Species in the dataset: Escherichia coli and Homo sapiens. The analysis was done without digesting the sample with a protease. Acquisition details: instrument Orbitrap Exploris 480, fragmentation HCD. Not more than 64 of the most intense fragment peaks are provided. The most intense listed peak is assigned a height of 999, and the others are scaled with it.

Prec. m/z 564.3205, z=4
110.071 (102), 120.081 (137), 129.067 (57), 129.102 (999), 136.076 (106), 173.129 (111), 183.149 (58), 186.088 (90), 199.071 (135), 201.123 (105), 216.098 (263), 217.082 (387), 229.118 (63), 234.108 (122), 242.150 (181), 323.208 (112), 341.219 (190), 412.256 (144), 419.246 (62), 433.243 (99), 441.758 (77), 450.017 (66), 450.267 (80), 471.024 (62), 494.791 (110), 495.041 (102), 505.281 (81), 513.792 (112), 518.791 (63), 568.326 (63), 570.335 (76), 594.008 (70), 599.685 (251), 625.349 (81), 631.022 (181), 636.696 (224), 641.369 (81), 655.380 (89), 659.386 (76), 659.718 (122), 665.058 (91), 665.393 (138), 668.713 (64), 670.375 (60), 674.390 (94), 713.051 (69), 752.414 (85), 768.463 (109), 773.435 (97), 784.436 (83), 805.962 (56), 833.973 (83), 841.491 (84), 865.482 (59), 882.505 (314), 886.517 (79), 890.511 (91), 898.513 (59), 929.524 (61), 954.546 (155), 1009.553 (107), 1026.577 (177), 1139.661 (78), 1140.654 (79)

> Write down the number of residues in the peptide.
It contains 21 residues.

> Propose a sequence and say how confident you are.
{"(+42.01)-AKVAKDLNPGVKKMSLGQLQS": "99%"}

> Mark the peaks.
217.082 y2-NH3
882.505 b8
216.098 y2-H2O
636.696 b18³⁺
341.219 b3
242.150 b2
954.546 b18²⁺
412.256 b4
234.108 y2
323.208 b3-H2O
768.463 b7
433.243 b8-NH3²⁺
674.390 b19³⁺
890.511 b17²⁺
655.380 b6
441.758 b8²⁺
594.008 b17³⁺
518.791 b10²⁺
568.326 b11²⁺
865.482 b8-NH3

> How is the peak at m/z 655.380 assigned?
The peak at m/z 655.380 is b6: the first 6 residues (AKVAKD), charge 1+.

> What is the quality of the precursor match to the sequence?
With a calculated m/z of 564.3201, the error comes to +0.6 ppm.